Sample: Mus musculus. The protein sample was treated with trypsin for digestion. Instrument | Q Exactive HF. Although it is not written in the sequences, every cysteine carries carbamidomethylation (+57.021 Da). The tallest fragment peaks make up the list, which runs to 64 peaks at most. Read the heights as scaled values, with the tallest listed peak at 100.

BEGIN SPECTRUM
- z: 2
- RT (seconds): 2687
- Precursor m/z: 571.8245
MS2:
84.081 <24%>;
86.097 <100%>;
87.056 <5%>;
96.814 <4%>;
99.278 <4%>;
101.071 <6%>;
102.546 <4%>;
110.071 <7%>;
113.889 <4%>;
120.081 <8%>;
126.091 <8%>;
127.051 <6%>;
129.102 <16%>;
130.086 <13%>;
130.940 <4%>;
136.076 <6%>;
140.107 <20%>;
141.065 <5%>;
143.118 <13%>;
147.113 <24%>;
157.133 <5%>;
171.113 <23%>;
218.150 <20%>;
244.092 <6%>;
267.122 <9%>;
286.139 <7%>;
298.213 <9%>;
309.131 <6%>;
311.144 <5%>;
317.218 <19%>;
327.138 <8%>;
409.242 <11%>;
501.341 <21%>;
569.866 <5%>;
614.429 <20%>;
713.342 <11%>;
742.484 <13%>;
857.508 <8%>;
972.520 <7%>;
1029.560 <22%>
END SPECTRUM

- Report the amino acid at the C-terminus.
  The residue is lysine (K).

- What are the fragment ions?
  imm K-NH3 = 84.081, imm L/I = 86.097, imm Q = 101.071, y1-H2O = 129.102, y1-NH3 = 130.086, a2 = 143.118, y1 = 147.113, b2 = 171.113, y2 = 218.150, int DQ = 244.092, b3 = 286.139, int LK[Propionyl] = 298.213, y3 = 317.218, y4 = 501.341, y5 = 614.429, y6 = 742.484, y7 = 857.508, y9 = 1029.560

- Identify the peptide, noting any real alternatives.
  LGDDQLK[Propionyl]VAK
Match probability: 90%
Other candidates: none close

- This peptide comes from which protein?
  Acyl-Coenzyme A dehydrogenase family, member 12 (Acad12, D3Z7X0), residues 529 to 538.

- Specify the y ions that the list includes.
  y1, y2, y3, y4, y5, y6, y7 and y9.